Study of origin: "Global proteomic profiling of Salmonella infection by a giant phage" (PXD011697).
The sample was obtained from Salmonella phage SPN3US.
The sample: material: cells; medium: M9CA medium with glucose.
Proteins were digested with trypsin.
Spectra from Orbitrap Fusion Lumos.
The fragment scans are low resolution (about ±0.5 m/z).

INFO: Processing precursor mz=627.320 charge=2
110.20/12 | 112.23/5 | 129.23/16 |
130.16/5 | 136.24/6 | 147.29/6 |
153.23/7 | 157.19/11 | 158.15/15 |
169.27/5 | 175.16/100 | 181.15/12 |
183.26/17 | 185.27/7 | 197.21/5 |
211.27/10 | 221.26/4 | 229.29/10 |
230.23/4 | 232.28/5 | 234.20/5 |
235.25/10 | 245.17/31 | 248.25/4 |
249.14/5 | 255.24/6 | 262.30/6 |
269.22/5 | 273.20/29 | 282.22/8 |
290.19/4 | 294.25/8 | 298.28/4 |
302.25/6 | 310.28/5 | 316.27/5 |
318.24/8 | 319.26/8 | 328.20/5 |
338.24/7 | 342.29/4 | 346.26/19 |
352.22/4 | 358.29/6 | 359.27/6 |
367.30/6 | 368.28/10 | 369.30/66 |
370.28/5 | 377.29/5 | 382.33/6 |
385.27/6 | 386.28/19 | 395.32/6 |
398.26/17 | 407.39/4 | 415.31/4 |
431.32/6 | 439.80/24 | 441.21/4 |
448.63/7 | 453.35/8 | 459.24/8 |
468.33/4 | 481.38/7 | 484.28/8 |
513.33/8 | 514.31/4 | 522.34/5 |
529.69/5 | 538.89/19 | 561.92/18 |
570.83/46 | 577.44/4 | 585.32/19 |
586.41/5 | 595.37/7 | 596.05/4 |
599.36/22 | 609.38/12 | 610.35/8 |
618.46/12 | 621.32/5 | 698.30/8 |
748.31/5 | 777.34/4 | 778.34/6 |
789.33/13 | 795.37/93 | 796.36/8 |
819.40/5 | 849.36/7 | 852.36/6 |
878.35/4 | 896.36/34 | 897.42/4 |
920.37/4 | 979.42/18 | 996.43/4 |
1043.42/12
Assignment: LPM(ox)TPITDHGR
Probability: 99%
PTMs: oxidation on M3
Monoisotopic mass: 1252.6234 Da
Explained intensity: 50%
Bond coverage: 10 of 10
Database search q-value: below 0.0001
Peak identities: 110.20 imm(H), 157.19 y1-H2O+, 158.15 y1-NH3+, 175.16 y1+, 183.26 a2+, 211.27 b2+, 232.28 y2+, 352.22 y3-NH3+, 358.29 b3+, 369.30 y3+, 370.28 y3+ iso1, 398.26 y7++, 431.32 a4+, 441.21 b4-H2O+, 459.24 b4+, 484.28 y4+, 561.92 y10-H2O++, 570.83 y10++, 585.32 y5+, 586.41 y5+ iso1, 618.46 precursor-H2O++, 698.30 y6+, 777.34 y7-H2O+, 778.34 y7-NH3+, 795.37 y7+, 796.36 y7+ iso1, 878.35 y8-H2O+, 896.36 y8+, 897.42 y8+ iso1, 1043.42 y9+